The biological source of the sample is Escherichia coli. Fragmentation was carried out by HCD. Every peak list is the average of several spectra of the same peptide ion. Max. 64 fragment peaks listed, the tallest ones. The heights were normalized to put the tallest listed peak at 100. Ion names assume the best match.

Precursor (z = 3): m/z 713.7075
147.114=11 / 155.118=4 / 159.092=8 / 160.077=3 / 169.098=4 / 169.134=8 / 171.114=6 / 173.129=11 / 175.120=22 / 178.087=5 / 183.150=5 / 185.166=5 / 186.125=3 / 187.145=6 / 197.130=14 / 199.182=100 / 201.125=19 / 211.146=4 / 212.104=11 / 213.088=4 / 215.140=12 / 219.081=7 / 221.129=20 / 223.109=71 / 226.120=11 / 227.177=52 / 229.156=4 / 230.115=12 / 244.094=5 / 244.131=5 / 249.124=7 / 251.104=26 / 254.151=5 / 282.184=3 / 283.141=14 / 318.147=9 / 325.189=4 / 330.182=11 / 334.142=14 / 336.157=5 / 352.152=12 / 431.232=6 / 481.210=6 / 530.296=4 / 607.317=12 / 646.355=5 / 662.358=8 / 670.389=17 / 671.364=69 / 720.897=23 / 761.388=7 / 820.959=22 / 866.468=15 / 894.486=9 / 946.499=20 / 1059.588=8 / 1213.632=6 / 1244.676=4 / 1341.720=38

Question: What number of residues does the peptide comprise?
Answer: Residues: 19.

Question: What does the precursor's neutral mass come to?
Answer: 2138.101 Da, found by subtracting 1.00728 from the m/z and multiplying the difference by 3.

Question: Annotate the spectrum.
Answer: 147.114 = y1 +K | 646.355 = y5 | 761.388 = y6 +D | 946.499 = y8 +GK | 1059.588 = y9 +L | 530.296 = y9 2+ | 1244.676 = y11 +NA | 1341.720 = y12 +P | 671.364 = y12 2+ | 720.897 = y13 2+ +V | 820.959 = y15 2+ +SI | 894.486 = y16 2+ +F | 251.104 = b2 +SY | 352.152 = b3 +T | 662.358 = y12-H2O 2+ | 334.142 = b3-H2O | 481.210 = b4-H2O | 223.109 = a2 | 169.134 = int(VP-CO) | 171.114 = int(LG) | 173.129 = int(SI-CO) | 186.125 = int(GK) | 197.130 = int(VP) | 201.125 = int(SI) | 212.104 = int(PN) | 221.129 = int(TF-CO) | 244.131 = int(KD) | 249.124 = int(TF) | 283.141 = int(PNA) | 318.147 = int(TFS-H2O) | 336.157 = int(TFS)

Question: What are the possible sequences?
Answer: SYTFSIVPNALGKDDEVRK - near certain, 99%